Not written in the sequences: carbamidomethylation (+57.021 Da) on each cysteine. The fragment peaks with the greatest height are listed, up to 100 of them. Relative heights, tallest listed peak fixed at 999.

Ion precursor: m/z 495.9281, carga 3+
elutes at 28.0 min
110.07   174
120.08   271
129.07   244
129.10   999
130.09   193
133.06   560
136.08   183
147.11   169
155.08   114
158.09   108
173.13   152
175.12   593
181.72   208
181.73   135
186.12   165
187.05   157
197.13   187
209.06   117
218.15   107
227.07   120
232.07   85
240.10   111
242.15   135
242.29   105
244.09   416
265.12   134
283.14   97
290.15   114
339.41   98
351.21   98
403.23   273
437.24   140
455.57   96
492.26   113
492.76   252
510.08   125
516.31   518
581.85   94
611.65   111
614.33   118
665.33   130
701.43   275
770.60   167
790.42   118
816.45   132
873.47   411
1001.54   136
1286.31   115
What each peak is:
175.12 → y1
290.15 → y2
403.23 → y3
516.31 → y4
701.43 → y6
351.21 → y6^2
816.45 → y7
873.47 → y8
437.24 → y8^2
1001.54 → y9
244.09 → b2
158.09 → y1-NH3
492.26 → y9-H2O^2
492.76 → y9-NH3^2
227.07 → b2-NH3
Peptide matches:
#1 DQQLQGDGKLIDR | very strong, 99%
Molecular formula: C61H104N20O23
Monoisotopic mass: 1484.7583 Da
Mass error: +2.8 ppm
Order not fixed by the main ion series: D1-Q2, Q3-L4, G8-K9

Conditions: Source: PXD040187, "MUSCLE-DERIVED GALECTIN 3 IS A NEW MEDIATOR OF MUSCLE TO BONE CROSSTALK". The sample was sourced from Mus musculus. Cleavage enzyme: trypsin. MS used: Q Exactive.